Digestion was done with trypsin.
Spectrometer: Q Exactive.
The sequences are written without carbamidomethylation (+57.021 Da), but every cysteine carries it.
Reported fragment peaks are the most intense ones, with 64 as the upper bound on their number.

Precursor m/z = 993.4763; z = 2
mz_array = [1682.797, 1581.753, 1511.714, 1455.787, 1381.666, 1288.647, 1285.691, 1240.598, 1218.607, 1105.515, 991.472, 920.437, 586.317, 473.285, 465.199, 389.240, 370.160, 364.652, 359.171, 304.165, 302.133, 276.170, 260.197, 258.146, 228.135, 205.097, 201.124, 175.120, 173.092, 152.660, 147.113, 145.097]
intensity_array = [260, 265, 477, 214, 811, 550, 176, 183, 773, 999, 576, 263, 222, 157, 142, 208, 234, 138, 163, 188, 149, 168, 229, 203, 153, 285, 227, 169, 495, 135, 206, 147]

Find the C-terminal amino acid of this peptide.
The residue is lysine (K).

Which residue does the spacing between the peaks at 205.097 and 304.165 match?
gap=99.068; residue=valine (V); residue mass=99.068

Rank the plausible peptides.
FGVTAEYLNACEELEIK (almost certain)

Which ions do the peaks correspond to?
145.097  internal TA-CO
147.113  y1
173.092  internal TA
201.124  internal VT
205.097  b2
228.135  internal LN
258.146  internal GVT
260.197  y2
276.170  a3
302.133  internal TAE
304.165  b3
389.240  y3
465.199  internal TAEY
920.437  y7
991.472  y8
1105.515  y9
1218.607  y10
1381.666  y11
1581.753  y13
1682.797  y14

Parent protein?
Glutamate synthase [NADPH] large chain (Pden_0488, A1AZA6), residues 948 to 964.

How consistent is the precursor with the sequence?
Taking 993.4799 as the calculated m/z, the error equals -3.6 ppm.